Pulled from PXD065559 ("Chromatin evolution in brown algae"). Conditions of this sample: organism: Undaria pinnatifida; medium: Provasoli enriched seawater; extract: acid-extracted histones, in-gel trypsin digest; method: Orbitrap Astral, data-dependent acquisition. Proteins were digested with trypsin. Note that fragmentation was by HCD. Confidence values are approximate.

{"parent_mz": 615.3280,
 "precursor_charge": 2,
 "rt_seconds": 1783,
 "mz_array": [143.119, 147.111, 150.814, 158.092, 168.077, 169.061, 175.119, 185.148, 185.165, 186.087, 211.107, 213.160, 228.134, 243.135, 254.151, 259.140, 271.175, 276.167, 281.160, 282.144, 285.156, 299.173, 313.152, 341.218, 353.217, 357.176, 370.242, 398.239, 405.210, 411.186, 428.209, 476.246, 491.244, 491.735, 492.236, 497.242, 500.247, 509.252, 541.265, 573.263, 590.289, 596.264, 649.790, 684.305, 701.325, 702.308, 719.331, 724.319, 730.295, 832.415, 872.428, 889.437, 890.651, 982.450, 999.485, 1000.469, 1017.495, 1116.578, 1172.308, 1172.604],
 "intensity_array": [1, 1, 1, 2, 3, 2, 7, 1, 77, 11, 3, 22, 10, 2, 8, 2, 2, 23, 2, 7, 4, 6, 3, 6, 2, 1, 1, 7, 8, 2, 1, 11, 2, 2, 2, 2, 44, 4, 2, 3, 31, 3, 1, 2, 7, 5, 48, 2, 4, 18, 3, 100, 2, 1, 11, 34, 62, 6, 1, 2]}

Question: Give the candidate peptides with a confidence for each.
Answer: IVQGIENAETR
P(correct): 99%

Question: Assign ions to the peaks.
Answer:
158.092,y1-NH3
175.119,y1
185.165,a2
186.087,int. QG
213.160,b2
228.134,int. VQ
243.135,int. IE
259.140,y2-NH3
276.167,y2
285.156,int. VQG
299.173,int. QGI
341.218,b3
357.176,int. IEN
370.242,a4
398.239,b4
405.210,y3
476.246,y4
500.247,y9-H2O 2+
509.252,y9 2+
573.263,y5-NH3
590.289,y5
701.325,y6-H2O
702.308,y6-NH3
719.331,y6
832.415,y7
889.437,y8
999.485,y9-H2O
1000.469,y9-NH3
1017.495,y9

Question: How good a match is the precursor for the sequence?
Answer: With a calculated m/z of 615.3279, the error comes to +0.2 ppm.

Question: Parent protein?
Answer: ATP synthase CF0 subunit B (atpF, A0A6B7IIW8, Scytosiphon promiscuus), residues 56 to 66.

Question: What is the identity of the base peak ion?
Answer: At m/z 889.437 the ion is y8, which denotes the last 8 residues (GIENAETR), charge 1+.